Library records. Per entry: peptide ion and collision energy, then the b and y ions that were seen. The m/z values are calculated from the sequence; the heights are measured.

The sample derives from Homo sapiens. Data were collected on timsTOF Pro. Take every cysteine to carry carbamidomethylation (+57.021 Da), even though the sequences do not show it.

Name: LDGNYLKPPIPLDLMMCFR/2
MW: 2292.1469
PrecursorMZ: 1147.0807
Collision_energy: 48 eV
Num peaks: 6
563.246 100 b5
676.330 18 b6
804.425 41 b7
857.383 27 y6
1182.547 59 y9
1489.736 45 y12

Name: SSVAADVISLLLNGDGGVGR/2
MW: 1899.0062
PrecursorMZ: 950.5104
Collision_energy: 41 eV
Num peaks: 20
345.177 100 b4
416.214 73 b5
445.252 87 y5
531.241 49 b6
560.279 63 y6
617.300 49 y7
630.309 73 b7
731.343 46 y8
743.393 48 b8
830.425 70 b9
844.427 24 y9
943.509 55 b10
957.511 77 y10
1056.594 48 b11
1070.595 38 y11
1157.627 87 y12
1169.678 68 b12
1283.721 32 b13
1369.780 31 y14
1484.807 66 y15

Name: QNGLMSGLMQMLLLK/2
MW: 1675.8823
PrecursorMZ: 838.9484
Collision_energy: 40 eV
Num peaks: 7
413.214 100 b4
745.464 85 y6
801.392 67 b8
876.505 49 y7
1046.610 72 y9
1133.642 54 y10
1264.683 77 y11